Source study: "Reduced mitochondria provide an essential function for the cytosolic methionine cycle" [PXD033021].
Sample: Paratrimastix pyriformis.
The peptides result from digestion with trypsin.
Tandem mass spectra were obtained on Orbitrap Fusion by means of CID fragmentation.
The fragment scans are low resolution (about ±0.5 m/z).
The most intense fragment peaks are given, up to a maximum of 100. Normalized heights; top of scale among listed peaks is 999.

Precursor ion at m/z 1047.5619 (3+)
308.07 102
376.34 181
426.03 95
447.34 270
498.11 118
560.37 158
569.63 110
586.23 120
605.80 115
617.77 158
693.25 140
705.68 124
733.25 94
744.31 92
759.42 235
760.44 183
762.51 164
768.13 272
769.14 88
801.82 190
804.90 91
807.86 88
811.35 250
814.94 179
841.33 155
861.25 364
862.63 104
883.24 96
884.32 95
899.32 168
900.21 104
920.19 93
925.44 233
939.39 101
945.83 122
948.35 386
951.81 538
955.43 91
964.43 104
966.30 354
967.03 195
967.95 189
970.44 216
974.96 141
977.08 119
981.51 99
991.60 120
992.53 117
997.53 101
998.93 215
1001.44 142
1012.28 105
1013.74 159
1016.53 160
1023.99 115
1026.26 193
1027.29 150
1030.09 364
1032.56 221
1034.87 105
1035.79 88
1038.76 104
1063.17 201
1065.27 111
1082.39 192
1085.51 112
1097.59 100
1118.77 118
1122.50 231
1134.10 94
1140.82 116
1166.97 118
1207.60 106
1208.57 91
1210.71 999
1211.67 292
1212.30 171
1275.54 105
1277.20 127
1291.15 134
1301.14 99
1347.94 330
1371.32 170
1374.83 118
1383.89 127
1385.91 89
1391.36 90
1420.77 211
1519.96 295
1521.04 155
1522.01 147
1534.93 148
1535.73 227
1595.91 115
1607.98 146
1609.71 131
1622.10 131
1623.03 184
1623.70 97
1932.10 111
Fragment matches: y1 +K(+229.16) at 376.34; y2 +A at 447.34; y3 +I at 560.37; y6 +SDW at 948.35; y8 +GI at 1118.77; y12 at 1534.93; y12^2 at 768.13; y13^2 +S at 811.35; y14^2 +V at 861.25; y16^2 +PI at 966.30; y17^2 +Q at 1030.09; b5 at 693.25; b8 +FEL at 1082.39; b9 +Q at 1210.71; b11 +PI at 1420.77; b12 +V at 1519.96; b17^2 at 1012.28; b20^2 +GIS at 1140.82; b22^2 +DW at 1291.15; b23^2 +I at 1347.94; b9 M+1 at 1211.67; b12 M+1 at 1521.04
Proposed sequence: (+229.16)-GTAAYFELQPIVSPFGDGISDWIAK(+229.16) (0.99)
Molecular formula: C142[13C]8H224N30[15N]2O41 | Monoisotopic mass: 3139.6636 Da | Bonds covered: 12 of 24 | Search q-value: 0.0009 | Specificity: one end was not made by the enzyme